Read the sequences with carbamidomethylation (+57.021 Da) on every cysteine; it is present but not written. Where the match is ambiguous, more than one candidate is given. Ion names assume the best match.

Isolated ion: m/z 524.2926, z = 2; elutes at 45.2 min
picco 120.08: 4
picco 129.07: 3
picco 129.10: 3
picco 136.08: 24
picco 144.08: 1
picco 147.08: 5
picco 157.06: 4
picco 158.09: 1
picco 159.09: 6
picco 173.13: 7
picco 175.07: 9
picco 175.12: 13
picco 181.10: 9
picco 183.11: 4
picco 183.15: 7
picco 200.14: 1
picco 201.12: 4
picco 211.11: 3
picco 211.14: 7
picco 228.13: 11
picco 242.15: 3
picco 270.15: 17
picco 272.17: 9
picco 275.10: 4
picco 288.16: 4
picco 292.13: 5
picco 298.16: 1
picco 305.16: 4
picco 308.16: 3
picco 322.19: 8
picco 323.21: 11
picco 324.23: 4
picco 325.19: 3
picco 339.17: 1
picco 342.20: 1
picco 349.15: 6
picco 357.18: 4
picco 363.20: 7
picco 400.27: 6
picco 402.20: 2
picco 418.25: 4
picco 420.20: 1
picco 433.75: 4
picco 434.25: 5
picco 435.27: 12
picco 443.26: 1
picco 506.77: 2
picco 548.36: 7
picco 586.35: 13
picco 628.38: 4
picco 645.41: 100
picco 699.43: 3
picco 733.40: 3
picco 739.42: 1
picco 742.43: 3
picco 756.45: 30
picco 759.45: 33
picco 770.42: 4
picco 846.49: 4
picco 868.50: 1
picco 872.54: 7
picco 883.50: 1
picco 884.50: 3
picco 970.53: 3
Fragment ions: 175.12 [y1 +R]; 322.19 [y2 +F]; 435.27 [y3 +L]; 548.36 [y4 +I]; 645.41 [y5 +P]; 323.21 [y5++]; 759.45 [y6 +N]; 872.54 [y7 +L]; 175.07 [b2 +SS]; 288.16 [b3 +L]; 402.20 [b4 +N]; 158.09 [y1-NH3]; 305.16 [y2-NH3]; 418.25 [y3-NH3]; 628.38 [y5-NH3]; 742.43 [y6-NH3]; 157.06 [b2-H2O]; 270.15 [b3-H2O]; 147.08 [a2]; 173.13 [internal SL-CO]; 183.11 [internal SL-H2O]; 183.15 [internal PI-CO]; 200.14 [internal LN-CO]; 201.12 [internal SL]; 211.14 [internal PI]; 228.13 [internal LN]; 324.23 [internal PIL]; 325.19 [internal LNP]; 120.08 [imm. F]
ID: SSLNPILFR picked at isotope +1 (0.90)
Mods: none | Formula: C48H79N13O13 | Theoretical neutral mass: 1045.5920 Da | Share of listed intensity explained: 63% | Bonds covered: 7 of 8 | Protein match: Dolichyl-diphosphooligosaccharide--protein glycosyltransferase 48 kDa subunit (DDOST, P39656) | Location: 190-198 | Species: Homo sapiens | Precursor neutral mass: 1046.571 Da (M+1 peak)

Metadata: The sample comes from Homo sapiens. Proteins were proteolysed with trypsin. Ions fragmented via HCD.